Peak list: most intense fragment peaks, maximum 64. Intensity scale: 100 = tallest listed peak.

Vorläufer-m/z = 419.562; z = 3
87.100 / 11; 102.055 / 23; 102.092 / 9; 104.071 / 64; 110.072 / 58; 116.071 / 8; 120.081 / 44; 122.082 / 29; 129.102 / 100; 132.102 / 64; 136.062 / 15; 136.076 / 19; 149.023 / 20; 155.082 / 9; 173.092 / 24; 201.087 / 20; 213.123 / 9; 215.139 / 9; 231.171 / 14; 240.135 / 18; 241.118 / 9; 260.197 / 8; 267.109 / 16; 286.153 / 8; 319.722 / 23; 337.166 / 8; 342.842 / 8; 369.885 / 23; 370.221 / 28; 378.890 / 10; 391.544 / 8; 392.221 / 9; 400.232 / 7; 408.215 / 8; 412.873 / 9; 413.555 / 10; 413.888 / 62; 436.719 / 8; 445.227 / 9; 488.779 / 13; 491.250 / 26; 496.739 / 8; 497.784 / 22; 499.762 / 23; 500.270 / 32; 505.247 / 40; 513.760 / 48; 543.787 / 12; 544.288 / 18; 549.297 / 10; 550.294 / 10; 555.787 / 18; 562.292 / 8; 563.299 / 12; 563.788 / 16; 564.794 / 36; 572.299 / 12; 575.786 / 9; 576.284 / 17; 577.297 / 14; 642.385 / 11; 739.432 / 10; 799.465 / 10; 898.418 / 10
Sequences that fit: {"KEAEFQRHVL": 0.99}
PTMs: none; Organism: Homo sapiens; Precursor neutral mass: 1255.664 Da
Peak assignments: y1 at 132.102 | y2 at 231.171 | y6 at 799.465 | y6^2 at 400.232 | y8^2 at 500.270 | y9^2 at 564.794 | b7^2 at 445.227 | b8^2 at 513.760 | b9^2 at 563.299 | y9-H2O^2 at 555.787 | b2-H2O at 240.135 | b2-NH3 at 241.118 | b7-NH3^2 at 436.719 | b8-NH3^2 at 505.247 | prec-H2O^3 at 413.555 | prec-NH3^3 at 413.888 | E immonium at 102.055 | H immonium at 110.072 | F immonium at 120.081

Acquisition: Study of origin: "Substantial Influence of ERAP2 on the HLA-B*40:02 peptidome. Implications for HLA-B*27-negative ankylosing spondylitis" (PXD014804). The material is from Homo sapiens. Recorded for this sample: strain: HMy2.C1R transfected with HLA-B*40:02; material: B lymphoblastoid cells; extract: HLA class I-bound peptides (W6/32 immunoaffinity, acid elution). Proteolytic digestion was not part of the sample preparation. Spectra were acquired by HCD fragmentation; the instrument was Q Exactive.